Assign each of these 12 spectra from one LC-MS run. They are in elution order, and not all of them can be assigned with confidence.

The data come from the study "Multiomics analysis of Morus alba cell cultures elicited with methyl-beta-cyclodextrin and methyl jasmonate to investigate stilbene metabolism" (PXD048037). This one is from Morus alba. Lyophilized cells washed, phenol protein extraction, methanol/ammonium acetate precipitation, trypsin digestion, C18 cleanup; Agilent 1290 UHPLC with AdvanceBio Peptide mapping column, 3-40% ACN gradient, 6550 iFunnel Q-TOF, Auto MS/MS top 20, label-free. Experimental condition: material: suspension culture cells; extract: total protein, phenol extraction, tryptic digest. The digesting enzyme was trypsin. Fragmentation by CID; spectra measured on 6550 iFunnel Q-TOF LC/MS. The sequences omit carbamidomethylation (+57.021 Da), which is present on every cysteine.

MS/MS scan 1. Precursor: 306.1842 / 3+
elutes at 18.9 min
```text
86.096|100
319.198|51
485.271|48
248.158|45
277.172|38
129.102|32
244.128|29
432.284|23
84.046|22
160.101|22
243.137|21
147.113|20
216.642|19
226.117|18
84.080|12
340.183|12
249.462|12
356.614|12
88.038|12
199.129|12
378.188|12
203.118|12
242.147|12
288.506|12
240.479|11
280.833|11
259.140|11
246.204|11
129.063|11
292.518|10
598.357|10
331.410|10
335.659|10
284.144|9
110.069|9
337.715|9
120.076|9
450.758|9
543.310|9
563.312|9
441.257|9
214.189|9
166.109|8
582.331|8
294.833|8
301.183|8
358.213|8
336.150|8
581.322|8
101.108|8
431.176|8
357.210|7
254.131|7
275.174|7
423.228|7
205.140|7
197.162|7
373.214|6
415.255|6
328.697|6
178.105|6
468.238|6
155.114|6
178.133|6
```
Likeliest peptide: DKIQLATK
How sure: 0.90
Competing matches: n/a
PTMs: none
What each peak is:
imm(L/I) 86.10
y(3) 319.20
b(4) 485.27
y(2) 248.16
y(1)-H2O 129.10
b(2) 244.13
y(4) 432.28
y(3) 2+ 160.10
b(4) 2+ 243.14
y(1) 147.11
y(4) 2+ 216.64
b(2)-H2O 226.12
imm(K-NH3) 84.08
b(3)-NH3 340.18
a(1) 88.04
int IQ 242.15
b(5) 598.36
y(5)-NH3 543.31
y(3)-H2O 301.18
b(5)-NH3 581.32
imm(K) 101.11
b(3) 357.21
y(4)-NH3 415.26
y(6)-NH3 2+ 328.70
b(4)-NH3 468.24

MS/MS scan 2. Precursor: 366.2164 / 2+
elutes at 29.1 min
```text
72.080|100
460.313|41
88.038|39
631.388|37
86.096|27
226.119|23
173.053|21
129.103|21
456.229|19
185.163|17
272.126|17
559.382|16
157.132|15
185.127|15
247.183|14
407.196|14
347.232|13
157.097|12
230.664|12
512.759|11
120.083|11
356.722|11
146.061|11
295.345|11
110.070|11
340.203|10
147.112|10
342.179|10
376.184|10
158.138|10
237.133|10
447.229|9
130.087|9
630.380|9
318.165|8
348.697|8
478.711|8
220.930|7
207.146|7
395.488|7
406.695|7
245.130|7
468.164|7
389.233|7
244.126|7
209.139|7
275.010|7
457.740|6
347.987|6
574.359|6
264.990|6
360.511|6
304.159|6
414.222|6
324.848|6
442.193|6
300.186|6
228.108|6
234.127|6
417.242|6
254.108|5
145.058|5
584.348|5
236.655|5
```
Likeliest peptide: DGVLTVK
How sure: 0.70
Competing matches: GDLVVTK, probability 0.10
What each peak is (first sequence):
imm(V) 72.08
y(4) 460.31
imm(L/I) 86.10
b(2) 173.05
y(1)-H2O 129.10
b(3) 272.13
y(5) 559.38
y(3) 347.23
y(4) 2+ 230.66
y(1) 147.11
y(1)-NH3 130.09
a(3) 244.13
y(6)-NH3 2+ 300.19
a(2) 145.06

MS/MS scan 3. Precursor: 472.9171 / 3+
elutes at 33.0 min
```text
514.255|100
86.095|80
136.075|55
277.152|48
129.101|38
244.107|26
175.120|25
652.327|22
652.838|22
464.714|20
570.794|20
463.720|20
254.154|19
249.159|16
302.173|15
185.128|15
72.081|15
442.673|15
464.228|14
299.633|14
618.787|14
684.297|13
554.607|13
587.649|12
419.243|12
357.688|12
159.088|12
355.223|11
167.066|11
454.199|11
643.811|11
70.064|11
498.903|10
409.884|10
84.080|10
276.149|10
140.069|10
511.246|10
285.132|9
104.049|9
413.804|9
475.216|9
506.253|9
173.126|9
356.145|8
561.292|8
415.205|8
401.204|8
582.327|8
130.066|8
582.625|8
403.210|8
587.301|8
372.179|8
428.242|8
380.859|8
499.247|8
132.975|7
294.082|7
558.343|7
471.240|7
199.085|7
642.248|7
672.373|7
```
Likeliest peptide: IYLPEKNPGEEK
How sure: 0.90
Competing matches: n/a
PTMs: none
What each peak is:
y(9) 2+ 514.26
imm(L/I) 86.10
imm(Y) 136.08
b(2) 277.15
y(1)-H2O 129.10
y(11) 2+ 652.33
y(10) 2+ 570.79
a(2) 249.16
y(11)-NH3 2+ 643.81
imm(P) 70.06
imm(K-NH3) 84.08
y(2) 276.15
y(7) 2+ 401.20
y(2)-NH3 2+ 130.07

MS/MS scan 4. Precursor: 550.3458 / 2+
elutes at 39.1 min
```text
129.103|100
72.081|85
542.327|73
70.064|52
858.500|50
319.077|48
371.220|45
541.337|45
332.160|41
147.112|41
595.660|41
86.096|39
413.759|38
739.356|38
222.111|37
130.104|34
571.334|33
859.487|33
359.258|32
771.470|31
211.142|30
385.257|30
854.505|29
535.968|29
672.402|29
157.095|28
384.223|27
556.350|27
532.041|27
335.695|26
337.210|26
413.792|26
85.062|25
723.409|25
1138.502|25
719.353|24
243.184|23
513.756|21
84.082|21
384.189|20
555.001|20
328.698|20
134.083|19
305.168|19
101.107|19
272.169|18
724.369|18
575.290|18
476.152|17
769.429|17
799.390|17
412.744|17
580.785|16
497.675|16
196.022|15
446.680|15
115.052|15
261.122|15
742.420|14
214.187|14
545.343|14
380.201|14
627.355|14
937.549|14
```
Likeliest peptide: KISNLNAIVK
How sure: 0.99
Competing matches: n/a
PTMs: none
What each peak is:
y(1)-H2O 129.10
imm(V) 72.08
y(8) 858.50
b(7) 2+ 371.22
precursor-H2O 2+ 541.34
y(1) 147.11
imm(L/I) 86.10
y(3) 359.26
y(7) 771.47
b(8) 854.51
b(5) 556.35
b(6) 2+ 335.70
b(7)-H2O 723.41
a(1) 101.11

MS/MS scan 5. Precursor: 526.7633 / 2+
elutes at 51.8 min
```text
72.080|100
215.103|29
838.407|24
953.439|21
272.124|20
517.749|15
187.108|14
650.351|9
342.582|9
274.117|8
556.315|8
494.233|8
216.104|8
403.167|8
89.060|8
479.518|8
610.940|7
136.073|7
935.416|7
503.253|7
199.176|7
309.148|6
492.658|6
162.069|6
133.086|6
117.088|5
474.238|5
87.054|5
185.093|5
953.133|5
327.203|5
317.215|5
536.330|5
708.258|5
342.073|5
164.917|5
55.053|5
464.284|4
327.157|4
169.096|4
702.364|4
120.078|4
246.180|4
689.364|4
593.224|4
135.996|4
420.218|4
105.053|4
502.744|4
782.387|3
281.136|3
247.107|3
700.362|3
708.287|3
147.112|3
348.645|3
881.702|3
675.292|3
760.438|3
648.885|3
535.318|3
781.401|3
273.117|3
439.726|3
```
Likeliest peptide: VDGMDAFAVK
How sure: 0.90
Competing matches: n/a
PTMs: none
What each peak is:
imm(V) 72.08
b(2) 215.10
y(8) 838.41
y(9) 953.44
b(3) 272.12
precursor-H2O 2+ 517.75
a(2) 187.11
y(6) 650.35
b(4) 403.17
y(9)-H2O 935.42
y(3) 317.22
y(4) 464.28
imm(F) 120.08
y(2) 246.18
y(1) 147.11
y(5) 535.32
y(7) 781.40

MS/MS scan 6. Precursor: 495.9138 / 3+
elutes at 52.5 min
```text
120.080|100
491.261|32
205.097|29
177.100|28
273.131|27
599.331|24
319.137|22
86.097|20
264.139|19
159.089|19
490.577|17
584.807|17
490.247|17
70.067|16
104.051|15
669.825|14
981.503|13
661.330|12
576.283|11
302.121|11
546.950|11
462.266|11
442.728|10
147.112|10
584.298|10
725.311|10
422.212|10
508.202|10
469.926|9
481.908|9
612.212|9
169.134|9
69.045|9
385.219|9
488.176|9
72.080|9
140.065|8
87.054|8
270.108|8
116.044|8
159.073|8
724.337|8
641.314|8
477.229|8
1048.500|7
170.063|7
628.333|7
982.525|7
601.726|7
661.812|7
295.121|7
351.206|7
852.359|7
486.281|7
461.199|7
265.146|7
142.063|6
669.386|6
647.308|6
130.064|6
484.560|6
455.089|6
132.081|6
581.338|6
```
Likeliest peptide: FGNWPDGIHSTVR
How sure: 0.99
Competing matches: n/a
PTMs: none
What each peak is:
imm(F) 120.08
y(9) 2+ 491.26
b(2) 205.10
a(2) 177.10
y(5) 599.33
b(3) 319.14
imm(L/I) 86.10
imm(W) 159.09
imm(P) 70.07
y(12) 2+ 669.83
y(9) 981.50
y(12)-NH3 2+ 661.33
y(4) 462.27
y(8) 2+ 442.73
y(10) 2+ 584.30
y(7) 2+ 385.22
imm(V) 72.08
imm(N) 87.05
int PDG 270.11
y(11) 2+ 641.31
b(12)-H2O 2+ 647.31

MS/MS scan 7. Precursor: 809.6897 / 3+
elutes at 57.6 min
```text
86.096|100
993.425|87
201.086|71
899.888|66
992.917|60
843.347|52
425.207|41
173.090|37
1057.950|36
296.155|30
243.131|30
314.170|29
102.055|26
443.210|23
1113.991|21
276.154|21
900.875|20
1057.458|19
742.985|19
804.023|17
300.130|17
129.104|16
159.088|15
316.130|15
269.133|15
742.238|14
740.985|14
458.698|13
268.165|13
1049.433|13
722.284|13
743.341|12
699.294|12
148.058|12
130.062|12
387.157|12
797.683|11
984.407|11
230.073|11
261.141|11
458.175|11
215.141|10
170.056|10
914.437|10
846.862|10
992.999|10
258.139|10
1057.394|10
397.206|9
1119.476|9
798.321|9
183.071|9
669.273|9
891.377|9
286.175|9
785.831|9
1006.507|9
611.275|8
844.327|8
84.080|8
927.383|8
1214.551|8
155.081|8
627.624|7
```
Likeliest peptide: EALEWLDDNQSAEKEDYDEK
How sure: 0.99
Competing matches: n/a
PTMs: none
What each peak is:
imm(L/I) 86.10
y(16) 2+ isotope 993.43
b(2) 201.09
y(15) 2+ 899.89
y(16) 2+ 992.92
y(14) 2+ 843.35
b(4)-H2O 425.21
a(2) 173.09
y(17) 2+ isotope 1057.95
b(3)-H2O 296.16
b(3) 314.17
a(1) 102.06
b(4) 443.21
y(18) 2+ 1113.99
y(2) 276.15
y(17) 2+ 1057.46
precursor-NH3 3+ 804.02
y(1)-H2O 129.10
int EW 316.13
y(16)-NH3 2+ 984.41
y(6) 798.32
y(5) 669.27
y(15)-NH3 2+ 891.38
a(3) 286.18
y(13) 2+ 785.83
b(5)-H2O 611.28
imm(K-NH3) 84.08
b(10) 1214.55

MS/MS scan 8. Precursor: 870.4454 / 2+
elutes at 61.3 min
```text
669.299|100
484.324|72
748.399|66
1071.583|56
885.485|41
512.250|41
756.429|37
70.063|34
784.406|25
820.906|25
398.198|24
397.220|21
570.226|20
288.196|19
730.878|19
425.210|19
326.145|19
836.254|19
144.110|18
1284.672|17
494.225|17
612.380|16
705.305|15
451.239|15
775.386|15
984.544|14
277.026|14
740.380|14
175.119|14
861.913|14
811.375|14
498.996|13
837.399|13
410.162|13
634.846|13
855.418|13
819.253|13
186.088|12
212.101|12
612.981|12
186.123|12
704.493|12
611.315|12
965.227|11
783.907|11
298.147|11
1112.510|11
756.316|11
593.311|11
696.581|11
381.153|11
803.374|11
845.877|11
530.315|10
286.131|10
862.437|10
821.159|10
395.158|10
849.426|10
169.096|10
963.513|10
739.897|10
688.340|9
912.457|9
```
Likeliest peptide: [Acetyl]-MAPNNVSVEGSQPVIR
How sure: 0.99
Competing matches: n/a
PTMs: acetylation on the N-terminus
What each peak is:
b(6) 669.30
y(4) 484.32
y(14) 2+ 748.40
y(10) 1071.58
y(8) 885.49
y(7) 756.43
imm(P) 70.06
b(5) 570.23
int PNNV 425.21
int PNN 326.15
y(12) 1284.67
y(5) 612.38
y(9) 984.54
y(1) 175.12
precursor-NH3 2+ 861.91
b(8)-H2O 837.40
b(8) 855.42
int PN 212.10
int PNNVSV 611.32
y(15) 2+ 783.91
int AP 169.10
y(14)-NH3 2+ 739.90

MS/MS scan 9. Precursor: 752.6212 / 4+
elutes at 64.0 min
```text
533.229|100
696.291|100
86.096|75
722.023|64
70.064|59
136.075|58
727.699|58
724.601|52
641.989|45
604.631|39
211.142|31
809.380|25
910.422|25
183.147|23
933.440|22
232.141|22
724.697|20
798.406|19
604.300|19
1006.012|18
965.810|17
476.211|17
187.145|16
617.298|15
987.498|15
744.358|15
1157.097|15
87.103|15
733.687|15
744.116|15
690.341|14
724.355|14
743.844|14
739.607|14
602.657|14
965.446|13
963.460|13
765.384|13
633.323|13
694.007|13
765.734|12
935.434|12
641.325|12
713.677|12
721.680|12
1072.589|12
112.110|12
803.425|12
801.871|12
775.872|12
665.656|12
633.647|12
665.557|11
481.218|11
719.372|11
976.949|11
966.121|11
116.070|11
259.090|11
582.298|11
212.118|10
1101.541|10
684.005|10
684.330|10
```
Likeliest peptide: IPSSGYVVYGVAHQHTGGISSTLYGEDGR
How sure: 0.90
Competing matches: n/a
PTMs: none
What each peak is:
y(5) 533.23
y(6) 696.29
imm(L/I) 86.10
imm(P) 70.06
imm(Y) 136.08
b(19) 3+ 641.99
b(18) 3+ isotope 604.63
b(2) 211.14
y(7) 809.38
y(8) 910.42
a(2) 183.15
y(2) 232.14
b(15) 2+ 798.41
b(18) 3+ 604.30
b(20) 2+ 1006.01
y(4) 476.21
b(22) 3+ 733.69
y(28) 3+ 965.45
b(8) 803.43

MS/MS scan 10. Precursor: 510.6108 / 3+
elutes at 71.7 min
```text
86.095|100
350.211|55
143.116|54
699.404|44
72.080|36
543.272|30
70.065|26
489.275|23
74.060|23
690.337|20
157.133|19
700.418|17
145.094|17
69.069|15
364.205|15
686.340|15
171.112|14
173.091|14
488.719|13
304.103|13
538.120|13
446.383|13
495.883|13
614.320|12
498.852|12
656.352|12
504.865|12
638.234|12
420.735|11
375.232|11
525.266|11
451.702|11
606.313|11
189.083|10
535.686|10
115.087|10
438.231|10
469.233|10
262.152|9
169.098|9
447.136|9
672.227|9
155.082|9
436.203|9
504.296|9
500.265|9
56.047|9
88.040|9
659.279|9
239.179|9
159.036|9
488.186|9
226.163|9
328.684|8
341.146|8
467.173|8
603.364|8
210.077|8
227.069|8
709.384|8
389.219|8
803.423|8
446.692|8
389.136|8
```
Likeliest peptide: TAAEGLLALAQNETK
How sure: 0.90
Competing matches: n/a
PTMs: none
What each peak is:
imm(L/I) 86.10
b(6) 543.27
y(1) 2+ 74.06
y(6) 690.34
a(2) 145.09
b(2) 173.09
b(7) 656.35
b(6)-H2O 525.27
b(2)-H2O 155.08
b(8)-H2O 709.38
y(7) 803.42

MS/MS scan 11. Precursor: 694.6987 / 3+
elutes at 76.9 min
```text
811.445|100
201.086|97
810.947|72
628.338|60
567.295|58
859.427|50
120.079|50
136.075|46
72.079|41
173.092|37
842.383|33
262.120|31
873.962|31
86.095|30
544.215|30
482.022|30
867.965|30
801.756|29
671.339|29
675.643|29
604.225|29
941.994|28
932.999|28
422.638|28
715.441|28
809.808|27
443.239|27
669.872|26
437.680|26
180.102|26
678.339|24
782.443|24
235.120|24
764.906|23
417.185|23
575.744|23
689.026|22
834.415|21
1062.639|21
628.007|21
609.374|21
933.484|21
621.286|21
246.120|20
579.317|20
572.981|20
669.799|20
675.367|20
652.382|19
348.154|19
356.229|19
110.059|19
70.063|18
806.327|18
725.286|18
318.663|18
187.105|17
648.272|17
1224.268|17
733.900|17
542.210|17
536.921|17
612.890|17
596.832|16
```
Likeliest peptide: AEFNGPQFEPHITVVGAIR
How sure: 0.90
Competing matches: n/a
PTMs: none
What each peak is:
y(15) 2+ isotope 811.45
b(2) 201.09
y(15) 2+ 810.95
imm(F) 120.08
imm(V) 72.08
a(2) 173.09
imm(L/I) 86.10
y(16) 2+ 867.97
y(17)-NH3 2+ 933.00
y(7) 715.44
y(12) 2+ 669.87
y(14) 2+ 782.44
precursor-NH3 3+ 689.03
y(10) 1062.64
b(3) 348.15
imm(P) 70.06
y(13) 2+ 733.90

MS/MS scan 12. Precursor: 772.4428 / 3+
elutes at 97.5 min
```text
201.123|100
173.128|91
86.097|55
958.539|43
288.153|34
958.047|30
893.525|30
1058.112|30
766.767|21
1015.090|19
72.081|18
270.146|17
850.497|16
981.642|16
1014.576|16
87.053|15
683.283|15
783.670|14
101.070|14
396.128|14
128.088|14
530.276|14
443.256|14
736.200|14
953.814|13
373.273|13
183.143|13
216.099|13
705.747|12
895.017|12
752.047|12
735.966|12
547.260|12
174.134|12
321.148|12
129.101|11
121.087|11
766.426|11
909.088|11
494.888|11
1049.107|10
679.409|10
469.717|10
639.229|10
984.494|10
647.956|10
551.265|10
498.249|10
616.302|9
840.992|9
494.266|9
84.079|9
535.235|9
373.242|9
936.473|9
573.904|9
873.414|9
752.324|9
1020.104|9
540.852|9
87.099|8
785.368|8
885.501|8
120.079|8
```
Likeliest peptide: SLSLESQTLEFVNGKPLVLLK
How sure: 0.90
Competing matches: n/a
PTMs: none
What each peak is:
b(2) 201.12
a(2) 173.13
imm(L/I) 86.10
b(3) 288.15
y(17) 2+ 958.05
y(16) 2+ 893.53
y(19) 2+ 1058.11
precursor-NH3 3+ 766.77
imm(V) 72.08
b(3)-H2O 270.15
y(9) 981.64
y(18) 2+ 1014.58
imm(Q) 101.07
b(5) 530.28
int SQ 216.10
y(1)-H2O 129.10
y(19)-H2O 2+ 1049.11
y(15)-H2O 2+ 840.99
imm(K-NH3) 84.08
y(10) 2+ 540.85
imm(L/I) isotope 87.10
imm(F) 120.08